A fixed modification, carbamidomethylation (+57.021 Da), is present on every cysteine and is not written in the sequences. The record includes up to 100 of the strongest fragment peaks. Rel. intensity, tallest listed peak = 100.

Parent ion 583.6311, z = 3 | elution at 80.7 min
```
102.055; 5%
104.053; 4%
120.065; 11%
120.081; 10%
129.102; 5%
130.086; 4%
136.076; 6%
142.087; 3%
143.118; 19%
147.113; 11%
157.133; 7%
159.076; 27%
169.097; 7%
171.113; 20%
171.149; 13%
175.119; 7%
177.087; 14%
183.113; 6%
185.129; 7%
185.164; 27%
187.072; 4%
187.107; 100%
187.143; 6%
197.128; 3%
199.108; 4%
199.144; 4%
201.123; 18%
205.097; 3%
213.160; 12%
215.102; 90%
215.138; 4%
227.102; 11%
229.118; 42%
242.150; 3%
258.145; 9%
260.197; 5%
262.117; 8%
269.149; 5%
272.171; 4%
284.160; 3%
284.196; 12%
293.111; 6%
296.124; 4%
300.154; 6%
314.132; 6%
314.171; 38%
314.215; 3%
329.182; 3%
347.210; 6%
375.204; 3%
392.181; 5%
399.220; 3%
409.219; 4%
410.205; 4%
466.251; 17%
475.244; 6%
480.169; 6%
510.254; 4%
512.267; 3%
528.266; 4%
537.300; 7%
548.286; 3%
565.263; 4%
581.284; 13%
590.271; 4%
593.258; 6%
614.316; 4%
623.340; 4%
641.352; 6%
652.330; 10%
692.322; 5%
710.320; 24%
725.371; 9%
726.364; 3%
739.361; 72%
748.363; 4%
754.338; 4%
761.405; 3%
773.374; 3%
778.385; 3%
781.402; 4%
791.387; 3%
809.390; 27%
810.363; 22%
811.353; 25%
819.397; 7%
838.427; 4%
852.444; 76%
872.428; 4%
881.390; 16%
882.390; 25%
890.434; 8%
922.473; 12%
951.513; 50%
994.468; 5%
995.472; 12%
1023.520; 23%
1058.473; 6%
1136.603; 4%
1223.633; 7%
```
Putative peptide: LDAPESITLVEDGPHR
Estimated probability: 99%
Theoretical neutral mass: 1747.8741 Da
Mass error: -1.5 ppm
Explained intensity: 18%
Bond coverage: 11 of 15
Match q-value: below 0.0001
Residues the ladder does not order: L1-D2, P4-E5, G13-H15
Labelled peaks:
175.119 → y1
466.251 → y4
581.284 → y5
710.320 → y6
809.390 → y7
922.473 → y8
1023.520 → y9
512.267 → y9^2+
1136.603 → y10
1223.633 → y11
725.371 → y13^2+
229.118 → b2
300.154 → b3
726.364 → b7
201.123 → a2
102.055 → imm(E)
Further peaks fit a co-eluting peptide: DVVLSDNYIK/2 at m/z 583.31, with y1 147.113, b2 215.102, y2 260.197, b3 314.171, y4 537.300, y5 652.330, y6 739.361, y7 852.444, y8 951.513

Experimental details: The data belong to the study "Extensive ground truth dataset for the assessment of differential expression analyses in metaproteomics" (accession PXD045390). Peptides were generated by digestion with trypsin. Acquisition details: instrument Orbitrap Exploris 480, fragmentation HCD.